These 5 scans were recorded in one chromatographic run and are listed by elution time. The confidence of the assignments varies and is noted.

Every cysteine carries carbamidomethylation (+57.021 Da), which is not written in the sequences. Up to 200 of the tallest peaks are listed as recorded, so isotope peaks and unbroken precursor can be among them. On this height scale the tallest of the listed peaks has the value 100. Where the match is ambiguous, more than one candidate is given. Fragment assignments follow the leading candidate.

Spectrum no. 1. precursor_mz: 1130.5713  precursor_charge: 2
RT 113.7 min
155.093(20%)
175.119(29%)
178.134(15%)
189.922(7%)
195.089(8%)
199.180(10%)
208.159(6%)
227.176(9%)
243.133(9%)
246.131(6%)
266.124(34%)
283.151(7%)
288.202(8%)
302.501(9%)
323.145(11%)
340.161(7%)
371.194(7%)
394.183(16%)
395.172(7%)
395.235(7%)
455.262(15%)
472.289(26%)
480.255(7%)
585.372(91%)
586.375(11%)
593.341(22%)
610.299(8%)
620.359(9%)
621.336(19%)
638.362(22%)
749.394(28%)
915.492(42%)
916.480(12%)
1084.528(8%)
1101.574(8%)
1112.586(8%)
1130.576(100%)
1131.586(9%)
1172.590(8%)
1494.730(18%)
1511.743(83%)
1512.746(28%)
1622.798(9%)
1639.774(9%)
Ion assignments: 175.12 is y1; 472.29 is y4; 585.37 is y5; 915.49 is y9; 1172.59 is y12; 1511.74 is y15; 227.18 is b2; 621.34 is b6; 749.39 is b7; 455.26 is y4-NH3; 1084.53 is y11-NH3; 1494.73 is y15-NH3; 199.18 is a2; 593.34 is a6; 1130.58 is precursor++; 195.09 is internal GH; 243.13 is internal LE; 266.12 is internal HQ; 323.15 is internal GHQ; 340.16 is internal QPN; 371.19 is internal LEAG; 394.18 is internal AGHQ; 586.38 is y5 iso1; 1512.75 is y15 iso1
Suggested sequence: LLEAGHQPNQAADTGGDIPLSR (prob. 90%)
Modified residues: none
Chemical formula: C95H154N30O34
Cleavages seen: 8 of 21
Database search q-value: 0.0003
Taxon: Chlamydomonas reinhardtii
Stretches of unproven order: E3-H6, P8-Q10, A11-D13, T14-D17, P19-S21

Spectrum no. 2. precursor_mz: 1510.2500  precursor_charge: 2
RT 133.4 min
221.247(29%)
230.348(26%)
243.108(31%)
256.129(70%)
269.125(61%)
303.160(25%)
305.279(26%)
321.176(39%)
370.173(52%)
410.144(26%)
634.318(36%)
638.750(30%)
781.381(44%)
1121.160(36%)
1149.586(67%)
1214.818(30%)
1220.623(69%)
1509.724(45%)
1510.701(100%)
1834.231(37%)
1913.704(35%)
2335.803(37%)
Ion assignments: 321.18 is y3; 634.32 is y6; 781.38 is y7; 1149.59 is y11; 1220.62 is b13; 256.13 is internal PSA; 269.13 is internal PGN; 370.17 is internal PGNT
Suggested sequence: GLPGNTPSALQSPGAGTYEAPSALFNQASSK via the M+1 peak (prob. 50%) or GLPGN(+0.98)TPSALQSPGAGTYEAPSALFNQASSK (prob. 10%)

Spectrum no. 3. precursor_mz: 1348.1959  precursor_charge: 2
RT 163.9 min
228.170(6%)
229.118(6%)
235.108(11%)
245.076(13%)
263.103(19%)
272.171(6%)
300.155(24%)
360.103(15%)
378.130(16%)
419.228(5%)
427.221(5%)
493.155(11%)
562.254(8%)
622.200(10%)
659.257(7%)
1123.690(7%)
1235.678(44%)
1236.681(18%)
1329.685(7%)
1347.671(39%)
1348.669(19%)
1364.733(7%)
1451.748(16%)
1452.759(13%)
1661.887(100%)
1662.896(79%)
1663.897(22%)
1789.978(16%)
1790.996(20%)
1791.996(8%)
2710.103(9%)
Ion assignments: 1235.68 is y11; 1364.73 is y12; 1451.75 is y13; 1661.89 is y15; 1789.98 is y16; 300.16 is b3; 562.25 is b5; 659.26 is b6-H2O; 228.17 is internal VK; 229.12 is internal EV; 235.11 is internal DF-CO; 245.08 is internal DE; 263.10 is internal DF; 360.10 is internal DDE; 378.13 is internal DFD; 427.22 is internal PLSE; 493.16 is internal DFDD; 1236.68 is y11 iso1; 1452.76 is y13 iso1; 1662.90 is y15 iso1; 1663.90 is y15 iso2; 1791.00 is y16 iso1; 1792.00 is y16 iso2
Suggested sequence: LADFDDEVKPLSEPITMATIGIYR via the M+1 peak (prob. 90%)
Modified residues: none
Chemical formula: C121H192N28O39S
Cleavages seen: 7 of 23
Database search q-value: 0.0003
Taxon: Chlamydomonas reinhardtii
Stretches of unproven order: L1-D3, F4-D5, D6-V8, P10-L11, P14-R24

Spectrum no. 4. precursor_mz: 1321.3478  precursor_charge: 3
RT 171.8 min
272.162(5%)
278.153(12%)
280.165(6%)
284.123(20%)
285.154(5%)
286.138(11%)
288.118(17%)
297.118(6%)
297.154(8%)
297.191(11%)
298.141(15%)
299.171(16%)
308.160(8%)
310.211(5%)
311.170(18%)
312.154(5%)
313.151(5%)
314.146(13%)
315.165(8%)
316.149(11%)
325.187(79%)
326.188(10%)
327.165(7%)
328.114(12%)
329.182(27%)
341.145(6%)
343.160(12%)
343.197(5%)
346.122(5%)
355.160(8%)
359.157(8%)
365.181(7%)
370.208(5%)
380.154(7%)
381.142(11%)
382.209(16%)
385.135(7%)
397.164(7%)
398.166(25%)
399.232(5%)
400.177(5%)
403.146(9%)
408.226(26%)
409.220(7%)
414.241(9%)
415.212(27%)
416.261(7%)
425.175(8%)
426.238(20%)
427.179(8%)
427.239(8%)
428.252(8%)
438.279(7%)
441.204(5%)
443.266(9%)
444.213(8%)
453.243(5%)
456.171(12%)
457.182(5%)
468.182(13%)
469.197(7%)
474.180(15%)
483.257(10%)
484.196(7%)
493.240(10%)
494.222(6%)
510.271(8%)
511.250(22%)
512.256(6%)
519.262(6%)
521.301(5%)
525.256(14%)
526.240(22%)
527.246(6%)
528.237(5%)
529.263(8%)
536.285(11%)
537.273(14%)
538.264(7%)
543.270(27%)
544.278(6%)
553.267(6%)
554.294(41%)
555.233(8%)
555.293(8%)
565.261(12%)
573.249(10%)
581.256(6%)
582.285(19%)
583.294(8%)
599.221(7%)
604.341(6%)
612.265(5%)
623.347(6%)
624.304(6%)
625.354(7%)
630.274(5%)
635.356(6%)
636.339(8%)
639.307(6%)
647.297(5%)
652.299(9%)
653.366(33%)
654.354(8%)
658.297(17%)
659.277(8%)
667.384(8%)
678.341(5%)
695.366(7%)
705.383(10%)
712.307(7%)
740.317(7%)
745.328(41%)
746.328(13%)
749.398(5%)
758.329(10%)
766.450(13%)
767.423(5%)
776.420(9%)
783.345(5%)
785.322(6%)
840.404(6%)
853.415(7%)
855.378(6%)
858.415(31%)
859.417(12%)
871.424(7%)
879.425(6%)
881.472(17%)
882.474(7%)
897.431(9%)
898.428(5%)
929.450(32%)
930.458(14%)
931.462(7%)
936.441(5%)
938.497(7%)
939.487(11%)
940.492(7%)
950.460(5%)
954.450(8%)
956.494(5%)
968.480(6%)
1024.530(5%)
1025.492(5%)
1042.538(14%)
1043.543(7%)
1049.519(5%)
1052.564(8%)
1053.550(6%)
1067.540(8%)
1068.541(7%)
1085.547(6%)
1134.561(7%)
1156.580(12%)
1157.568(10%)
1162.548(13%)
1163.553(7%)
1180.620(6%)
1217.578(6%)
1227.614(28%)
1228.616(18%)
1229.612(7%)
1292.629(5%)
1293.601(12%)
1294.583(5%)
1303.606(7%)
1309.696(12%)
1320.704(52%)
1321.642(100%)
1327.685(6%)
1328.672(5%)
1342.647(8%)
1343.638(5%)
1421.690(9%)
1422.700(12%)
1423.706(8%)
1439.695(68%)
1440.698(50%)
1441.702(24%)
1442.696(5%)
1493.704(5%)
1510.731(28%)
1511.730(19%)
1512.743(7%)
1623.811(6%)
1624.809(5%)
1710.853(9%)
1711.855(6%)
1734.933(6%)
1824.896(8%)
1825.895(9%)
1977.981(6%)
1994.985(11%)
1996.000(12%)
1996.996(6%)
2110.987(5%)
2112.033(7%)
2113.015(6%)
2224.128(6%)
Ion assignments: 278.15 is y2; 415.21 is y3; 543.27 is y4; 658.30 is y5; 745.33 is y6; 858.42 is y7; 929.45 is y8; 1042.54 is y9; 1156.58 is y10; 1227.61 is y11; 1342.65 is y12; 1439.70 is y13; 1510.73 is y14; 1623.81 is y15; 1710.85 is y16; 1824.90 is y17; 1994.99 is y19; 316.15 is b3; 573.25 is b6; 630.27 is b7; 758.33 is b8; 871.42 is b9; 1085.55 is b11; 526.24 is y4-NH3; 840.40 is y7-H2O; 1024.53 is y9-H2O; 1421.69 is y13-H2O; 1493.70 is y14-NH3; 1977.98 is y19-NH3; 298.14 is b3-H2O; 427.18 is b4-H2O; 555.23 is b6-H2O; 612.27 is b7-H2O; 740.32 is b8-H2O; 853.42 is b9-H2O; 954.45 is b10-H2O; 1067.54 is b11-H2O; 272.16 is internal SLA; 284.12 is internal APD; 285.15 is internal GLN; 286.14 is internal LDG; 288.12 is internal TEG; 297.15 is internal LNS-H2O; 299.17 is internal GQL; 311.17 is internal QVT-H2O; 314.15 is internal GAGQ; 315.17 is internal LNS; 325.19 is internal PQV; 328.11 is internal DTE-H2O; 329.18 is internal QVT; 343.20 is internal QLT; 346.12 is internal DTE; 355.16 is internal APDA; 359.16 is internal TEGA; 370.21 is internal AGQL; 397.16 is internal QHM; 398.17 is internal PDAN; 403.15 is internal DTEG; 428.25 is internal VTQV; 468.18 is internal SDQH; 511.25 is internal PDANL; 554.29 is internal PQVTQ; 582.29 is internal PDANLA; 653.37 is internal PQVTQV; 326.19 is internal PQV iso1; 512.26 is internal PDANL iso1; 527.25 is y4-NH3 iso1; 544.28 is y4 iso1; 555.29 is internal PQVTQ iso1; 746.33 is y6 iso1; 859.42 is y7 iso1; 930.46 is y8 iso1; 931.46 is y8 iso2; 1043.54 is y9 iso1; 1068.54 is b11-H2O iso1; 1228.62 is y11 iso1; 1229.61 is y11 iso2; 1422.70 is y13-H2O iso1; 1423.71 is y13-H2O iso2; 1440.70 is y13 iso1; 1441.70 is y13 iso2; 1442.70 is y13 iso3; 1511.73 is y14 iso1; 1512.74 is y14 iso2; 1624.81 is y15 iso1; 1711.86 is y16 iso1; 1825.90 is y17 iso1; 1996.00 is y19 iso1; 1997.00 is y19 iso2
Suggested sequence: VDTEGAGQLTLPQVTQVLDGLNSLAPDANLALSDQHMK via the M+2 peak (prob. 95%)
Modified residues: none
Chemical formula: C169H279N47O60S
Cleavages seen: 23 of 37
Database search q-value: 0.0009
Stretches of unproven order: V1-T3, E4-A6, T10-L11, P12-D19, G20-L21, M37-K38

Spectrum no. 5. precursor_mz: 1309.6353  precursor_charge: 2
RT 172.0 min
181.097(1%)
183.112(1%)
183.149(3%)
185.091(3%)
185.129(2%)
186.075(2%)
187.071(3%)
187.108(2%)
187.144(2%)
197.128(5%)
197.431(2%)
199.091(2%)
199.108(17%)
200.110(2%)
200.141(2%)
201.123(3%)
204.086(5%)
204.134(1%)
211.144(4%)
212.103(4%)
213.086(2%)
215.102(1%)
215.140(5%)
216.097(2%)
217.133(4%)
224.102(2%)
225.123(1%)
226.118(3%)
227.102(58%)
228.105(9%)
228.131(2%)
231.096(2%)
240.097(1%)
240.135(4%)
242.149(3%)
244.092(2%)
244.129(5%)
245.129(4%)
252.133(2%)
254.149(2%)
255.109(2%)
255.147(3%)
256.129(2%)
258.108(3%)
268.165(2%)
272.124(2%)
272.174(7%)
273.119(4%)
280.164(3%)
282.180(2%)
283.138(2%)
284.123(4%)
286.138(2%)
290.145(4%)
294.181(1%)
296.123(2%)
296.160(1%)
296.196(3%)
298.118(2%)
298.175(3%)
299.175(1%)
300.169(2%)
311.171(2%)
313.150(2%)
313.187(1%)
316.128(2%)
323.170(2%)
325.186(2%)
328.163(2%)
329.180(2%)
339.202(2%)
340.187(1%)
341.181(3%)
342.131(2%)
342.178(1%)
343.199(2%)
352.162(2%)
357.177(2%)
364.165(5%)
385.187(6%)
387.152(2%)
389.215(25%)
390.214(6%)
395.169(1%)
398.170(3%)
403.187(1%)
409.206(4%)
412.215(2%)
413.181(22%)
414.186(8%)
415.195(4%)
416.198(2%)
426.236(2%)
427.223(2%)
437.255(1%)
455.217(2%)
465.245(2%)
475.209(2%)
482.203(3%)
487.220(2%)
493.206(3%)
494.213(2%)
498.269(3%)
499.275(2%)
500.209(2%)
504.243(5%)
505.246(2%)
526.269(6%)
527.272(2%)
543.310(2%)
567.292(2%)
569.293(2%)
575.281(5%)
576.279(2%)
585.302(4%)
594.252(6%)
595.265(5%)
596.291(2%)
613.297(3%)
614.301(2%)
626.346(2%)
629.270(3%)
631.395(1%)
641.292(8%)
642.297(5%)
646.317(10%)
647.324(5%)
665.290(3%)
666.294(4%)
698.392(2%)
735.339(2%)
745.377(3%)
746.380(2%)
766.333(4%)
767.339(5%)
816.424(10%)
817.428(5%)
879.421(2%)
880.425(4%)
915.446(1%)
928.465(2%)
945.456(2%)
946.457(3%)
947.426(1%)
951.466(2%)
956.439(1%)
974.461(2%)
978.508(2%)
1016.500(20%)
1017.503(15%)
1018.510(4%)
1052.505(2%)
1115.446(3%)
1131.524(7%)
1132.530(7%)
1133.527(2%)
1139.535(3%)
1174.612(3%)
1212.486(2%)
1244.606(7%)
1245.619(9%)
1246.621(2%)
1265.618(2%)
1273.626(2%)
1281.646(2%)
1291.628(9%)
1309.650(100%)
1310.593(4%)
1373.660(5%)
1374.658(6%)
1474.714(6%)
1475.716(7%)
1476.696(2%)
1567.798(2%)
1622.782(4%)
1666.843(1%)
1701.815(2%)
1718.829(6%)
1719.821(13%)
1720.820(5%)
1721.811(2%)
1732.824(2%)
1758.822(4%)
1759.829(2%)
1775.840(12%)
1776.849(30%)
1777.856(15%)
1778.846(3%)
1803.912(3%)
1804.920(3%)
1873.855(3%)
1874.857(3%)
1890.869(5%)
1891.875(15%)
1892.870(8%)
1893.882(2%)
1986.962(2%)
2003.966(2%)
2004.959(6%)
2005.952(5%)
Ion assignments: 290.15 is y2; 389.22 is y3; 504.24 is y4; 575.28 is y5; 646.32 is y6; 745.38 is y7; 816.42 is y8; 945.46 is y9; 1016.50 is y10; 1131.52 is y11; 1244.61 is y12; 1373.66 is y13; 1474.71 is y14; 1718.83 is y16; 1775.84 is y17; 1890.87 is y18; 2003.97 is y19; 201.12 is b2; 298.18 is b3; 427.22 is b4; 613.30 is b5; 273.12 is y2-NH3; 487.22 is y4-NH3; 1701.82 is y16-NH3; 1758.82 is y17-NH3; 879.42 is y17-H2O++; 1873.86 is y18-NH3; 1986.96 is y19-NH3; 183.11 is b2-H2O; 280.16 is b3-H2O; 409.21 is b4-H2O; 880.43 is b8-H2O; 585.30 is a5; 242.15 is internal AVA; 258.11 is internal AAD; 272.12 is internal AEA; 286.14 is internal LDG; 313.19 is internal AVAA; 340.19 is internal LPE; 357.18 is internal VAAD; 387.15 is internal DAEA; 395.17 is internal PEW-H2O; 413.18 is internal PEW; 415.20 is internal WLD; 526.27 is internal LPEW; 641.29 is internal PEWLD; 390.21 is y3 iso1; 414.19 is internal PEW iso1; 416.20 is internal WLD iso1; 505.25 is y4 iso1; 527.27 is internal LPEW iso1; 576.28 is y5 iso1; 614.30 is b5 iso1; 642.30 is internal PEWLD iso1; 647.32 is y6 iso1; 746.38 is y7 iso1; 817.43 is y8 iso1; 946.46 is y9 iso1; 1017.50 is y10 iso1; 1018.51 is y10 iso2; 1132.53 is y11 iso1; 1133.53 is y11 iso2; 1245.62 is y12 iso1; 1246.62 is y12 iso2; 1374.66 is y13 iso1; 1475.72 is y14 iso1; 1719.82 is y16 iso1; 1720.82 is y16 iso2; 1721.81 is y16 iso3; 1759.83 is y17-NH3 iso1; 1776.85 is y17 iso1; 1777.86 is y17 iso2; 1778.85 is y17 iso3; 1874.86 is y18-NH3 iso1; 1891.88 is y18 iso1; 1892.87 is y18 iso2; 1893.88 is y18 iso3; 2004.96 is y19 iso1; 2005.95 is y19 iso2
Suggested sequence: SLPEWLDGPFTEIDAEAVAADVDR via the M+2 peak (prob. 99%)
Modified residues: none
Chemical formula: C116H174N28O41
Cleavages seen: 20 of 23
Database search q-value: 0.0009
Taxon: Chlamydomonas reinhardtii
Stretches of unproven order: S1-L2, P9-F10, D23-R24

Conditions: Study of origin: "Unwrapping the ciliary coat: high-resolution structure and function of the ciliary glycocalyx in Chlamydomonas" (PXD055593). Biological source: Chlamydomonas reinhardtii. Recorded for this sample: strain: M32; genotype: wild type; material: isolated cilia. The protease used was trypsin. Recorded with HCD fragmentation (instrument: Q Exactive HF).